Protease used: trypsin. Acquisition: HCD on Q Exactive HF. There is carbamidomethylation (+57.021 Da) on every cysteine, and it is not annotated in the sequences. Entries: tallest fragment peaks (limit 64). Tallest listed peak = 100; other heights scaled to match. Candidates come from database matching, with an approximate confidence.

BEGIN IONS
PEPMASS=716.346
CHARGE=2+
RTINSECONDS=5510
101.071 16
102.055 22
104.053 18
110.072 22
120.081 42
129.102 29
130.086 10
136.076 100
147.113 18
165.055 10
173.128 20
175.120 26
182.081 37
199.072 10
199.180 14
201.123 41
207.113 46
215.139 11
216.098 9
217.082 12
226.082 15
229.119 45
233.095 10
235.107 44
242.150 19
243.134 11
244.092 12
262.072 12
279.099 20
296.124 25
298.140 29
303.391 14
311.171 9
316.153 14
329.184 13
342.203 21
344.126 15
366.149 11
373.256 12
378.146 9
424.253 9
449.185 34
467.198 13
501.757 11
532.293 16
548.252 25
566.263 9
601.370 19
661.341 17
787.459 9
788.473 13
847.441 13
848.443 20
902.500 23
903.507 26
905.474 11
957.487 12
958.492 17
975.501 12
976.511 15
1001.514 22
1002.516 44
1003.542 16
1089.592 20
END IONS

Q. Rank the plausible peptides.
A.
1. AYMTVLQSIENY, 99%

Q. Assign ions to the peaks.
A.
136.076,Imm-Y
207.113,a2
235.107,b2
182.081,y1
449.185,b4-H2O
296.124,y2
548.252,b5-H2O
102.055,Imm-E
279.099,y2-NH3
104.053,Imm-M
661.341,b6-H2O
101.071,Imm-Q
467.198,b4
329.184,internal-LQS
366.149,b3
311.171,internal-LQS-H2O
566.263,b5